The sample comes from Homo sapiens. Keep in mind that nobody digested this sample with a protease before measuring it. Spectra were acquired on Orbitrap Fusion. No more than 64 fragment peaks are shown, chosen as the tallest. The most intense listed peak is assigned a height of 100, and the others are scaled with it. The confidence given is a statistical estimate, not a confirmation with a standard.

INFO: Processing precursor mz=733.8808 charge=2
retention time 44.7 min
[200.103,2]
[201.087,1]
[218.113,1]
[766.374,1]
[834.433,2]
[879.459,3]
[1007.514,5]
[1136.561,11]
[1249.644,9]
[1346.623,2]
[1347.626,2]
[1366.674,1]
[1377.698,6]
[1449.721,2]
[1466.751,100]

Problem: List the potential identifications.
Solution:
- KLHEEEIQELQA [99%]

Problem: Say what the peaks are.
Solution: y2-H2O (200.103), y2-NH3 (201.087), y2 (218.113), b6 (766.374), b7 (879.459), b8 (1007.514), b9 (1136.561), b10 (1249.644), b11 (1377.698), precursor (1466.751)

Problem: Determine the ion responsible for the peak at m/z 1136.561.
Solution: m/z 1136.561, ion b9, the first 9 residues (KLHEEEIQE), charge 1+.

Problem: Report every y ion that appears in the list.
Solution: y2.